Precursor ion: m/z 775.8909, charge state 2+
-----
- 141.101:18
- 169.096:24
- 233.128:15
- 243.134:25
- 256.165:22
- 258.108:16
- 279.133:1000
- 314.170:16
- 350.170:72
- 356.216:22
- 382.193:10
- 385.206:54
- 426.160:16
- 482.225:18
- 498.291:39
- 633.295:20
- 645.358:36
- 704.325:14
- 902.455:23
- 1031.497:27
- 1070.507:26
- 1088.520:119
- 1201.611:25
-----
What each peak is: 279.133 (y2 +PY); 350.170 (y3 +A); 256.165 (b3 +AAL); 385.206 (b4 +E); 498.291 (b5 +L); 645.358 (b6 +F); 902.455 (b8 +EQ); 1031.497 (b9 +E); 1088.520 (b10 +G); 1201.611 (b11 +L); 1070.507 (b10-H2O); 141.101 (AP-CO internal); 169.096 (AP internal); 243.134 (LE internal); 258.108 (EQ internal); 314.170 (ALE internal); 356.216 (LEL internal)
Best hit: AALELFEQEGLAPY
Estimated probability: 99%
Elemental formula: C72H107N15O23; Intensity explained: 94%; Bond coverage: 9 of 13; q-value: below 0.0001; Cleavage: one end was not made by the enzyme

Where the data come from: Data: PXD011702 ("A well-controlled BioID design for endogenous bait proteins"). Species: Homo sapiens. The sample: strain: HCT116; material: cells; treatment: doxorubicin and biotin; dose: doxorubicin 1 µM; biotin 50 µM; time: 24 h; medium: McCoy's 5A with dialyzed FBS; extract: streptavidin enrichment of biotinylated proteins. The protein sample was treated with trypsin for digestion. MS used: Q Exactive. Fragments with a clear isotope pattern were recalculated as singly charged ions.